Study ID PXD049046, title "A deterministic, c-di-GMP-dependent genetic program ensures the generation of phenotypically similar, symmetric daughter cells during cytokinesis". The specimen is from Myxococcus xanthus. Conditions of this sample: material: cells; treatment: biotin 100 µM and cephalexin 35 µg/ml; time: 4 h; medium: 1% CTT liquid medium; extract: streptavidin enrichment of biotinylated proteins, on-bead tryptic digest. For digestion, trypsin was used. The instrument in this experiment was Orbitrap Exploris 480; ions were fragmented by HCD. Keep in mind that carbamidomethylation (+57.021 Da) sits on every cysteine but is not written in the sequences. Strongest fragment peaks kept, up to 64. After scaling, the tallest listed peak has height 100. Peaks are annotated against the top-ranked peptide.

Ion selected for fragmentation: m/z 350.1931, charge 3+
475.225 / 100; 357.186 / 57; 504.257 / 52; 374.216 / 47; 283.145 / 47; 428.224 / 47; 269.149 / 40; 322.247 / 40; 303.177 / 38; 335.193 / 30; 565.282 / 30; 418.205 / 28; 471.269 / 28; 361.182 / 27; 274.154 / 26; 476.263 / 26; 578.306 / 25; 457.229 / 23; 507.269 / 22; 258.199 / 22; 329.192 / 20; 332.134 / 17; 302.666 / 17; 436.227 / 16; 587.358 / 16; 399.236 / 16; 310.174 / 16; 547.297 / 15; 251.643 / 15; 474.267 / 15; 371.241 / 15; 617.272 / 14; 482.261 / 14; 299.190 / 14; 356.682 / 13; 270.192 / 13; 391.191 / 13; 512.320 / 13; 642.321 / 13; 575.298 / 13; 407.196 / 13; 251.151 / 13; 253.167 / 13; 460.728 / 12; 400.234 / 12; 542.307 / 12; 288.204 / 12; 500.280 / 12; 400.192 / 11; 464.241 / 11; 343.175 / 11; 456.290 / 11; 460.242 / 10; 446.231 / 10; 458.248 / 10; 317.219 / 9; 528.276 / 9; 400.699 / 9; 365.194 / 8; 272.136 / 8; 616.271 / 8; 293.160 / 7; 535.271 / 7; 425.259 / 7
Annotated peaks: 303.177 [y3], 374.216 [y4], 471.269 [y5], 542.307 [y6], 365.194 [b3], 436.227 [b4], 507.269 [b5], 578.306 [b6], 357.186 [y4-NH3]
Possible sequences:
#1 NLHAAAPAGAR, 50%
#2 NIHAAAPAGAR, 50%
Likely also present: AREFAGGEGR (3+), giving 361.182 [y3], 418.205 [y4], 475.225 [y5], 504.257 [b4], 575.298 [b5]